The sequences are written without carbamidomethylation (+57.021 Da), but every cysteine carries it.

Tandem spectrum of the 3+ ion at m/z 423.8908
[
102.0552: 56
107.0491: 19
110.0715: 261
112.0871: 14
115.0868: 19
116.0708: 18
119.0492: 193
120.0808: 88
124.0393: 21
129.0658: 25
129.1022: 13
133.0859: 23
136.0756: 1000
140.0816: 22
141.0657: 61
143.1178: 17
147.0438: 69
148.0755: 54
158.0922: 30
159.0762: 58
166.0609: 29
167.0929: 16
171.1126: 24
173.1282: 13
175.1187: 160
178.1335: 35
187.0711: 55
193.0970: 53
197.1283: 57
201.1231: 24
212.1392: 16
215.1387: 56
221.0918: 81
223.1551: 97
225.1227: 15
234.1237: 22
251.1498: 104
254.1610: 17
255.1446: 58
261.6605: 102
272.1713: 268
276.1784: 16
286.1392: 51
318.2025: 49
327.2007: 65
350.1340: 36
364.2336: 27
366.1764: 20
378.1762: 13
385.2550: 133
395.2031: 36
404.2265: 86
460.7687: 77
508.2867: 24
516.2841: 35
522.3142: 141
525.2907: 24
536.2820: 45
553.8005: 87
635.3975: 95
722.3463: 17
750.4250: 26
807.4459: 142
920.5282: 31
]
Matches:
1. YGEIGDIHIPR (prob. 0.99)
Elemental formula: C57H88N16O17
Calculated monoisotopic mass: 1268.6513 Da
Mass error: -0.6 ppm
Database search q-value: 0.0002
Organism: Brugia malayi
Observed mass: 1268.651 Da
Residues whose order the peaks leave open: none
Fragment annotation: 136.0756 -> imm(Y), 272.1713 -> y2, 110.0715 -> imm(H), 175.1187 -> y1, 807.4459 -> y7, 522.3142 -> y4, 385.2550 -> y3, 251.1498 -> internal IH, 261.6605 -> y4++, 223.1551 -> internal IH-CO, 635.3975 -> y5, 553.8005 -> y10++, 404.2265 -> y7++, 221.0918 -> b2, 460.7687 -> y8++, 159.0762 -> internal GE-CO, 255.1446 -> y2-NH3, 102.0552 -> imm(E), 187.0711 -> internal GE, 193.0970 -> a2, 286.1392 -> internal IGD, 318.2025 -> y5++, 350.1340 -> b3, 516.2841 -> y9-H2O++, 920.5282 -> y8, 158.0922 -> y1-NH3, 364.2336 -> internal IHI, 750.4250 -> y6, 525.2907 -> y9++, 171.1126 -> internal IG, 366.1764 -> internal DIH, 143.1178 -> internal IG-CO, 254.1610 -> y2-H2O, 112.0871 -> imm(R-NH3)

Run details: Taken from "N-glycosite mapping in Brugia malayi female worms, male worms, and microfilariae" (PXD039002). This one is from Brugia malayi. Recorded for this sample: material: microfilariae; time: microfilariae; treatment: PNGase F deglycosylation in 18O water; extract: total tryptic peptides (no enrichment). The digestion used trypsin. The peptide ions were fragmented by HCD; the mass spectrometer was Q Exactive.